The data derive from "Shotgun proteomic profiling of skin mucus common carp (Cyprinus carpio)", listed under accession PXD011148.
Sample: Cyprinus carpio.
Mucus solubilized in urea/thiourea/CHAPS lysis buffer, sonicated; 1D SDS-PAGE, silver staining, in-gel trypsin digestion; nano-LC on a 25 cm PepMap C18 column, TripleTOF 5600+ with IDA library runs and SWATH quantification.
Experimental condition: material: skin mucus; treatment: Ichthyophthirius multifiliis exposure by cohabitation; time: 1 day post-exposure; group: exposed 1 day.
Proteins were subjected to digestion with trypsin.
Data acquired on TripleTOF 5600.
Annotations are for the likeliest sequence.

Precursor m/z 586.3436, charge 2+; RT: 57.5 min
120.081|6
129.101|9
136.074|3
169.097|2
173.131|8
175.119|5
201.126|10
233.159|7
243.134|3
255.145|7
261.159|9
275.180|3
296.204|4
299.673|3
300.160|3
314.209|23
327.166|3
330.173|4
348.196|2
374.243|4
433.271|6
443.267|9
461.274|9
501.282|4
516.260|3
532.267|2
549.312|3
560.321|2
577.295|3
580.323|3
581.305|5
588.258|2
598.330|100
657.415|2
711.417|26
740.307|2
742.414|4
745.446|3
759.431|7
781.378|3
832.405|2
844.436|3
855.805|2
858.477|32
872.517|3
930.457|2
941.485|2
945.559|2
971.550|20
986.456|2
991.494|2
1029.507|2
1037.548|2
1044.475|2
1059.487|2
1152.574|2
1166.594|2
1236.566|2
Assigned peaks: y1 +R at 175.119, y5 at 501.282, y6 +P at 598.330, y6++ at 299.673, y7 +I at 711.417, y8 +F at 858.477, y9 +L at 971.550, b2 +SI at 201.126, b3 +L at 314.209, b4 +F at 461.274, y2-NH3 at 255.145, y6-H2O at 580.323, y6-NH3 at 581.305, b4-H2O at 443.267, a2 at 173.131, int PA at 169.097, int LF at 261.159, int PASA at 327.166, int ILF at 374.243, imm F at 120.081
Top hit: SILFIPASAPR [99%]
PTMs: none
Formula: C55H90N14O14
Calculated monoisotopic mass: 1170.6761 Da
Precursor error: -2.9 ppm
Cleavages seen: 6 of 10
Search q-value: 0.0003
Residues the ladder does not order: S1-I2, A7-P10